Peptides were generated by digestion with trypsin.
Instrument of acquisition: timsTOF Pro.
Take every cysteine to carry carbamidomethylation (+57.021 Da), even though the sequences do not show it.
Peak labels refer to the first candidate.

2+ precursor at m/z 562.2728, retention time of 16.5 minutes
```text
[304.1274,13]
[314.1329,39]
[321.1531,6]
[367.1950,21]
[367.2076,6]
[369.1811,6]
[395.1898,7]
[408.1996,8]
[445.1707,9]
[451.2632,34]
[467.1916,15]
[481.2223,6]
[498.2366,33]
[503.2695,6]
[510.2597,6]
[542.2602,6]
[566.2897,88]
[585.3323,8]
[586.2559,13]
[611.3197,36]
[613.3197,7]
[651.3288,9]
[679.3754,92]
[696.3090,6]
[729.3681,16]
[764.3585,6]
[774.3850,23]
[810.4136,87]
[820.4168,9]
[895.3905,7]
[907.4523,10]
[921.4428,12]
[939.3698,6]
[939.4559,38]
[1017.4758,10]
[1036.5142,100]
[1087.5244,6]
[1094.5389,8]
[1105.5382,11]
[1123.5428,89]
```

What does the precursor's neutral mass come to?
1122.531 Da, obtained as 2 × (m/z − 1.00728).

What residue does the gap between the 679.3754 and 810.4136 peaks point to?
The gap equals 131.0382 and corresponds to methionine (M), which has a residue mass of 131.0405.

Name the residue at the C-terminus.
R, arginine.

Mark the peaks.
314.1329 (b3) | 321.1531 (y2-NH3) | 445.1707 (b4) | 451.2632 (y3) | 566.2897 (y4) | 679.3754 (y5) | 810.4136 (y6) | 921.4428 (y7-H2O) | 939.4559 (y7) | 1036.5142 (y8) | 1123.5428 (parent)

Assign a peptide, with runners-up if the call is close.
{"SPEMIDLYR": 0.99}

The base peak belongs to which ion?
m/z 1036.5142 represents y8, namely the last 8 residues (PEMIDLYR), charge 1+.

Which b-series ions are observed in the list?
b3 and b4.

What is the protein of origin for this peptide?
Serine/threonine-protein kinase AKL1 (AKL1, P38080), residues 233 to 241 (shared; other genes: 1).